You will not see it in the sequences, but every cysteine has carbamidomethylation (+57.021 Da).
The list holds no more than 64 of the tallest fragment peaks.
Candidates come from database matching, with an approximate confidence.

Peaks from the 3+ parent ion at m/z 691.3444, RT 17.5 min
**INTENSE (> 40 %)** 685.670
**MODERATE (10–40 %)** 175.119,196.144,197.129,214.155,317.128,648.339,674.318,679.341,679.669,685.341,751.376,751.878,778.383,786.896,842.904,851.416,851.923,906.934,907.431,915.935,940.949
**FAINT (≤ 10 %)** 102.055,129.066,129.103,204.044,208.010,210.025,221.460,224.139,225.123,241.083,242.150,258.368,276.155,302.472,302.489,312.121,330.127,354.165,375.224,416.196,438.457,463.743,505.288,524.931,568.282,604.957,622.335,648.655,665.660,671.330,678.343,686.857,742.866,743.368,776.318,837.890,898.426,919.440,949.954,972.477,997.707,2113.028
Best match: QLEEAEEESQRINANRR - 0.99
Modified residues: none
Chemical formula: C82H138N30O33
Calculated monoisotopic mass: 2071.0043 Da
Share of listed intensity explained: 63%
Species: Homo sapiens
Measured neutral mass: 2071.011 Da
Order not fixed by the main ion series: E8-R16
Peaks accounted for: 175.119 = y1, 622.335 = y10²⁺, 686.857 = y11²⁺, 751.376 = y12²⁺, 786.896 = y13²⁺, 851.416 = y14²⁺, 915.935 = y15²⁺, 972.477 = y16²⁺, 648.655 = y16³⁺, 242.150 = b2, 678.343 = y11-NH3²⁺, 742.866 = y12-NH3²⁺, 778.383 = y13-NH3²⁺, 842.904 = y14-NH3²⁺, 906.934 = y15-H2O²⁺, 907.431 = y15-NH3²⁺, 224.139 = b2-H2O, 225.123 = b2-NH3, 354.165 = b3-NH3, 214.155 = a2, 685.341 = precursor-H2O³⁺, 685.670 = precursor-NH3³⁺, 312.121 = int(EEA-H2O), 330.127 = int(EEA), 102.055 = imm E, 743.368 = y12-NH3²⁺ M+1, 751.878 = y12²⁺ M+1, 851.923 = y14²⁺ M+1

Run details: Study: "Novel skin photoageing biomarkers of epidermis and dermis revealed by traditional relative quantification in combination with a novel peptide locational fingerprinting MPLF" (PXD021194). Organism of origin: Homo sapiens. Protease: trypsin. The instrument in this experiment was Q Exactive.